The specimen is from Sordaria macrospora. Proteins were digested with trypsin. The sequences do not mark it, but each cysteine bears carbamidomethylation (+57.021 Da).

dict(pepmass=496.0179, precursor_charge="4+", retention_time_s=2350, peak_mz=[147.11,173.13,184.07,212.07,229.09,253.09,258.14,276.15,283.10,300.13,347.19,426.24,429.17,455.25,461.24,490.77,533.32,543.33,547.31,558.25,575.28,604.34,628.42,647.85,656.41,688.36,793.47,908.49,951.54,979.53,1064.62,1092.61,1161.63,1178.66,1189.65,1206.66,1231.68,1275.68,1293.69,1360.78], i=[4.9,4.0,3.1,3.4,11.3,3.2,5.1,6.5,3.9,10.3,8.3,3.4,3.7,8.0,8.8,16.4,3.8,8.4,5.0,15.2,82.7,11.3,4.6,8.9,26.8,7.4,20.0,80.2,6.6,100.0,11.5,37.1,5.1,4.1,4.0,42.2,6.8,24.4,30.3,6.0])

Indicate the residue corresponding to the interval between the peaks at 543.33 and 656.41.
Spacing 113.08 -> leucine or isoleucine (L/I), residue mass 113.08.

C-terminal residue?
Lysine, written K.

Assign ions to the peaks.
y1 (147.11), int NN (229.09), int HD (253.09), y2-H2O (258.14), y2 (276.15), int NNA (300.13), y3 (347.19), int NNAE (429.17), y4 (461.24), b5 (543.33), y5-NH3 (558.25), y5 (575.28), a6 (628.42), b6 (656.41), y6 (688.36), b7 (793.47), b8 (908.49), a9 (951.54), b9 (979.53), a10 (1064.62), b10 (1092.61), a11 (1178.66), b11 (1206.66), b12-H2O (1275.68), b12 (1293.69)

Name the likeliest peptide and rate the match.
1. VRTSVLHDALNSINNAEK - 0.99

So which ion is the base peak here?
The ion at m/z 979.53 is b9, corresponding to the first 9 residues (VRTSVLHDA), charge 1+.

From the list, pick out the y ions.
y1, y2, y3, y4, y5 and y6.

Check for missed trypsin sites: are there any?
It contains 1, located after R2.

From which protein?
40S ribosomal protein S22 (SMACR_02193, A0A8S8ZTY7), residues 2 to 19.